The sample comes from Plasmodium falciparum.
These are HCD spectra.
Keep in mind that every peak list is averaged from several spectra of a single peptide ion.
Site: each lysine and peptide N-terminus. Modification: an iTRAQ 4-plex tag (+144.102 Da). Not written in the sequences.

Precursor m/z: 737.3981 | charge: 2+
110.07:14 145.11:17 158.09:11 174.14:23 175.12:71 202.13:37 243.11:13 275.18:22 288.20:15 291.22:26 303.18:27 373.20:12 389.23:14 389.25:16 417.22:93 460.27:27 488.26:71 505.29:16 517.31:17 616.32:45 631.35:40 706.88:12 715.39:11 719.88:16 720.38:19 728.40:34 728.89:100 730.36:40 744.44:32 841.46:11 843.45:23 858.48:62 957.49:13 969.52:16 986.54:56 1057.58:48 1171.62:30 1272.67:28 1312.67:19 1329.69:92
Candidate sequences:
#1 GTNAQNLNQTIR - firm
Modified residues: only the fixed ones; Formula: C57[13C]3H104N21[15N]O21; Theoretical neutral mass: 1472.7817 Da; Bond coverage: 11 of 11; Protein's organism: Plasmodium falciparum; Order not shown by the fragments: none
Matched peaks: prec-NH3^2+ (728.89) | b3 (417.22) | y1 (175.12) | b4 (488.26) | y7 (858.48) | y8 (986.54) | y9 (1057.58) | b5 (616.32) | b6 (730.36) | y5 (631.35) | b1 (202.13) | prec-H2O^2+ (728.40) | y6 (744.44) | y10 (1171.62) | y11 (1272.67) | a4 (460.27) | b2 (303.18) | a1 (174.14) | b7 (843.45) | a2 (275.18) | y4 (517.31) | tag ion (145.11) | y3 (389.25) | y8-NH3 (969.52) | y2 (288.20) | a3 (389.23) | int. QN (243.11) | b8 (957.49) | y7-NH3 (841.46) | y1-NH3 (158.09)